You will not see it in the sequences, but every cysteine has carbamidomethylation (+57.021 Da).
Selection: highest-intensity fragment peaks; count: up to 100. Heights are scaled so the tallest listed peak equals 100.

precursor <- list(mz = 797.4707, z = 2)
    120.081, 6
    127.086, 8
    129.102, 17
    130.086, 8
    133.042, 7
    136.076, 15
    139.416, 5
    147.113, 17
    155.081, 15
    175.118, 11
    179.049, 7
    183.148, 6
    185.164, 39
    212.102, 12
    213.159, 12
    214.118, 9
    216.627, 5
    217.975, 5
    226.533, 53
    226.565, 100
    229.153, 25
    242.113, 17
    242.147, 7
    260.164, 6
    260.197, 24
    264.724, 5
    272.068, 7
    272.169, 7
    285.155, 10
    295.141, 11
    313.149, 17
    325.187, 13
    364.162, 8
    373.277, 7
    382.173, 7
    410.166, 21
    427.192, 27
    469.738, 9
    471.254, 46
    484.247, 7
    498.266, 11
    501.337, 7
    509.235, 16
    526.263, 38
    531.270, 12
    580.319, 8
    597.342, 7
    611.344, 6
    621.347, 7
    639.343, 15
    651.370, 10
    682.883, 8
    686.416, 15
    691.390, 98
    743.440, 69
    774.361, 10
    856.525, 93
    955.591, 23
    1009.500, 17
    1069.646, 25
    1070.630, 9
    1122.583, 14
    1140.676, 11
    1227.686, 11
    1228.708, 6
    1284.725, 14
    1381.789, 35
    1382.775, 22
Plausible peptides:
1. IVPGSANVIGGQGAILK (prob. 0.99)
Formula: C71H124N20O21; Theoretical neutral mass: 1592.9250 Da; Precursor neutral mass: 1592.927 Da; Residues whose order the peaks leave open: I1-V2, G11-Q12, G13-A14
What each peak is:
127.09: internal PG-CO
129.10: y1-H2O
130.09: y1-NH3
147.11: y1
155.08: internal PG
185.16: a2
213.16: b2
214.12: internal NV
242.11: internal PGS
242.15: internal GAI
260.20: y2
285.16: internal ANV
313.15: internal PGSA
373.28: y3
427.19: internal PGSAN
501.34: y5
526.26: internal PGSANV
639.34: b7
682.88: y15-NH3^2
686.42: y7
691.39: y15^2
743.44: y8
856.53: y9
955.59: y10
1069.65: y11
1140.68: y12
1227.69: y13
1284.73: y14
1381.79: y15

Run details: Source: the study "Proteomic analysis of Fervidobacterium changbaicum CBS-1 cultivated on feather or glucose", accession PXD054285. Sample: Fervidobacterium changbaicum. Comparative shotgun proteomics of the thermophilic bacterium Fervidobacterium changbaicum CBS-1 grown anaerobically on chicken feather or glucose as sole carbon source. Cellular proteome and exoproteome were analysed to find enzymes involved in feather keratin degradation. Digestion of the proteins employed trypsin. Run on Orbitrap Exploris 480.